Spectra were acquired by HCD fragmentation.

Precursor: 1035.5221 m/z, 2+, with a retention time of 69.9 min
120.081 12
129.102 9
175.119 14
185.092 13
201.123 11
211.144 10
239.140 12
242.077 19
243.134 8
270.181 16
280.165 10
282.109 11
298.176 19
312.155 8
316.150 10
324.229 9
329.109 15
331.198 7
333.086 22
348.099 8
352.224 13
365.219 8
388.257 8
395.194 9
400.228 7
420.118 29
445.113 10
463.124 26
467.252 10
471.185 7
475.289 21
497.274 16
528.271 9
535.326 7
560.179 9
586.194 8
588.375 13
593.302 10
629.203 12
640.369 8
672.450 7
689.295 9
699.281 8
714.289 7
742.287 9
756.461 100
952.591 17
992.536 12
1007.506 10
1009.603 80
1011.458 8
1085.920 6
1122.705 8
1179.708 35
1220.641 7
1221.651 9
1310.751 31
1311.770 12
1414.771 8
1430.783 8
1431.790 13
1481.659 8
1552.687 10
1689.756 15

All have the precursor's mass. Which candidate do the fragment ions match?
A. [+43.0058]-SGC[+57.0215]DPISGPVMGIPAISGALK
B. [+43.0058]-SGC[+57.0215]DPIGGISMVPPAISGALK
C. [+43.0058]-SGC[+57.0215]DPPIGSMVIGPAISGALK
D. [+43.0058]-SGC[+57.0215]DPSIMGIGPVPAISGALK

Candidate D.

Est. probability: 99%
Peak annotations: y1-H2O 129.102, int. PS 185.092, int. SI 201.123, int. PSI-H2O 280.165, int. PSI 298.176, int. GC[+57.0215]D 333.086, b3 348.099, int. PVPA 365.219, y4 388.257, b4-H2O 445.113, b4 463.124, y5 475.289, int. PAISGA 497.274, b5 560.179, y6 588.375, b6-H2O 629.203, b7-H2O 742.287, y8 756.461, y10 952.591, y11 1009.603, y12 1122.705, y13 1179.708, y14 1310.751